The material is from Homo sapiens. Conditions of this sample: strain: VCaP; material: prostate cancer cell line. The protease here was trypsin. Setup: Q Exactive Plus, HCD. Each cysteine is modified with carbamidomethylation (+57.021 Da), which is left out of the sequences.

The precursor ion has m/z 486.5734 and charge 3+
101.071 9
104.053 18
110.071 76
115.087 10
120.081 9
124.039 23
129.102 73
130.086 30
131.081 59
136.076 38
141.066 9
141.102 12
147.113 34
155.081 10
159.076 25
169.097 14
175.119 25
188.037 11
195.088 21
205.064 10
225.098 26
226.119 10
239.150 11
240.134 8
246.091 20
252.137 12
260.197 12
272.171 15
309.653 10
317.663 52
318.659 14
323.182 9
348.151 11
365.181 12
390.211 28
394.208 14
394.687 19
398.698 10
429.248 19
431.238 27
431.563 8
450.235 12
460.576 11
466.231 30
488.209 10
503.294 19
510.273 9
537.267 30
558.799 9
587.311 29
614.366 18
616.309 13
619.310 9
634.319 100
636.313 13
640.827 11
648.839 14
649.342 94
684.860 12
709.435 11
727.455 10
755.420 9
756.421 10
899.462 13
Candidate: HGKPTDSTPATW(+31.99)K, 0.90
Modifications: dioxidation on W12 | Formula: C63H96N18O22 | Monoisotopic mass: 1456.6947 Da | Mass error: +2.5 ppm | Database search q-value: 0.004 | Protein match: H/ACA ribonucleoprotein complex subunit DKC1 (DKC1, O60832) | Protein's organism: Homo sapiens | Measured neutral mass: 1456.698 Da | Residues the ladder does not order: H1-G2, P4-D6, S7-T8
Explained peaks:
101.071 9 n/a
104.053 18 n/a
110.071 76 immonium H
115.087 10 n/a
120.081 9 n/a
124.039 23 n/a
129.102 73 y1-H2O+
130.086 30 y1-NH3+
131.081 59 n/a
136.076 38 n/a
141.066 9 n/a
141.102 12 n/a
147.113 34 y1+
155.081 10 n/a
159.076 25 n/a
169.097 14 n/a
175.119 25 n/a
188.037 11 n/a
195.088 21 b2+
205.064 10 n/a
225.098 26 n/a
226.119 10 n/a
239.150 11 n/a
240.134 8 n/a
246.091 20 n/a
252.137 12 b5-H2O++
260.197 12 n/a
272.171 15 n/a
309.653 10 b6-H2O++
317.663 52 y5++
318.659 14 b6++
323.182 9 b3+
348.151 11 y2-NH3+
365.181 12 y2+
390.211 28 n/a
394.208 14 n/a
394.687 19 n/a
398.698 10 n/a
429.248 19 n/a
431.238 27 n/a
431.563 8 n/a
450.235 12 n/a
460.576 11 n/a
466.231 30 y3+
488.209 10 n/a
503.294 19 n/a
510.273 9 n/a
537.267 30 y4+
558.799 9 n/a
587.311 29 n/a
614.366 18 n/a
616.309 13 y5-H2O+
619.310 9 n/a
634.319 100 y5+
636.313 13 b6+
640.827 11 n/a
648.839 14 n/a
649.342 94 n/a
684.860 12 n/a
709.435 11 n/a
727.455 10 n/a
755.420 9 n/a
756.421 10 n/a
899.462 13 n/a